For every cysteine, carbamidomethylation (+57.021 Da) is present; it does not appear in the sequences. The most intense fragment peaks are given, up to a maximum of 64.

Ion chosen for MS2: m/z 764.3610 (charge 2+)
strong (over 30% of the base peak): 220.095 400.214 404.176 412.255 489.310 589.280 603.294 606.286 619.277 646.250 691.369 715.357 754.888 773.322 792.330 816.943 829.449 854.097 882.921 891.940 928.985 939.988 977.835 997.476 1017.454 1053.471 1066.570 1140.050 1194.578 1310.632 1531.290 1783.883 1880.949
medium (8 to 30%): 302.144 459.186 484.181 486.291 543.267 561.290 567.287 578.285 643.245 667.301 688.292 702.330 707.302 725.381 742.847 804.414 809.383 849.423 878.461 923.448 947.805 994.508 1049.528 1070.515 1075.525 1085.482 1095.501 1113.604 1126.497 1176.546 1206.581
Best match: ASLGNYIFDNVNSN
Estimated probability: 75%
Not ruled out: something unlisted 25%
Measured neutral mass: 1526.707 Da
Peaks accounted for:
220.10 → y2
606.29 → b6
792.33 → y7-NH3
849.42 → b8-NH3
1085.48 → y9
1095.50 → b10
1176.55 → b11-H2O
1194.58 → b11

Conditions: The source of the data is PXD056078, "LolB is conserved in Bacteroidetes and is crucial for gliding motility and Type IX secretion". Source organism: Flavobacterium johnsoniae. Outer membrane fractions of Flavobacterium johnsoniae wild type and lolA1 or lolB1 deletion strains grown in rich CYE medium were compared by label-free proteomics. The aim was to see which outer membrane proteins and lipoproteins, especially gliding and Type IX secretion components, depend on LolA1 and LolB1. The protease here was trypsin. The instrument was timsTOF Pro.